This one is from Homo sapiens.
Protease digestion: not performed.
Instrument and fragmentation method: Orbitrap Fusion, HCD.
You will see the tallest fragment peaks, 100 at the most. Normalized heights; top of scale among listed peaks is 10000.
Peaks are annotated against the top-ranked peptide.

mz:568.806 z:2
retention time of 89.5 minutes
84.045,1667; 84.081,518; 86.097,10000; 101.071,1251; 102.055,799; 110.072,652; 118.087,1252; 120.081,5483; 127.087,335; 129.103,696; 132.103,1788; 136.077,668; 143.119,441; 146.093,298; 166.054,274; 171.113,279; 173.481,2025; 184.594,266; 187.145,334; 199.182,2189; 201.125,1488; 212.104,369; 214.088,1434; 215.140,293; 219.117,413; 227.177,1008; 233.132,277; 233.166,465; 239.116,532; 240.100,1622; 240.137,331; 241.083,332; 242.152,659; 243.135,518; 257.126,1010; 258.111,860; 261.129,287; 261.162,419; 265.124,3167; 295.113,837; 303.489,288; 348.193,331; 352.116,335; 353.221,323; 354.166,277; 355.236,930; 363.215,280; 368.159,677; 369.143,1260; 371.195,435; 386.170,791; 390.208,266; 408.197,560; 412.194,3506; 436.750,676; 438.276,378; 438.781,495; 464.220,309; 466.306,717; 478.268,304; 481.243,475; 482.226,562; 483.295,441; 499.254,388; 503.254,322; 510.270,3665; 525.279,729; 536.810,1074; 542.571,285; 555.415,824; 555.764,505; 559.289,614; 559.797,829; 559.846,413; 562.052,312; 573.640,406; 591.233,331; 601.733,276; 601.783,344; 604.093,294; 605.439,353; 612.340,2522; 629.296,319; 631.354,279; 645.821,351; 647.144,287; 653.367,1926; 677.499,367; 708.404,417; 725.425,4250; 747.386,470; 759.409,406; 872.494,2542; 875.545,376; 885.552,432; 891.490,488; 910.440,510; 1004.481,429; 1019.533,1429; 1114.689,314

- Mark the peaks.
  118.087,y1
265.124,y2
412.194,y3
525.279,y4
910.440,y7
227.177,b2
355.236,b3
483.295,b4
612.340,b5
725.425,b6
872.494,b7
1019.533,b8
201.125,y2-CH4SO
348.193,y3-CH4SO
708.404,b6-NH3
199.182,a2
536.810,precursor-CH4SO^2
215.140,internal-EI-CO
233.166,internal-IF-CO
240.100,internal-QE-H2O
242.152,internal-IQ
243.135,internal-EI
257.126,internal-QQ
258.111,internal-QE
261.162,internal-IF
295.113,internal-FM[Oxidation]
368.159,internal-QQE-H2O
371.195,internal-QEI
386.170,internal-QQE
390.208,internal-EIF
408.197,internal-IFM[Oxidation]
499.254,internal-IQQE
84.045,E-H2O immonium
86.097,L/I immonium
101.071,Q immonium
102.055,E immonium
120.081,F immonium

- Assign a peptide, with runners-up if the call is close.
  {"LIQQEIFM[Oxidation]V": 0.99}

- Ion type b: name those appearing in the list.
  b2, b3, b4, b5, b6, b7 and b8.

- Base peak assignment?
  The signal at m/z 86.097 corresponds to L/I immonium, namely the immonium ion of leucine or isoleucine.

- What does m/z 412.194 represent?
  The ion observed at m/z 412.194 is y3. It represents the last 3 residues (FMV), charge 1+.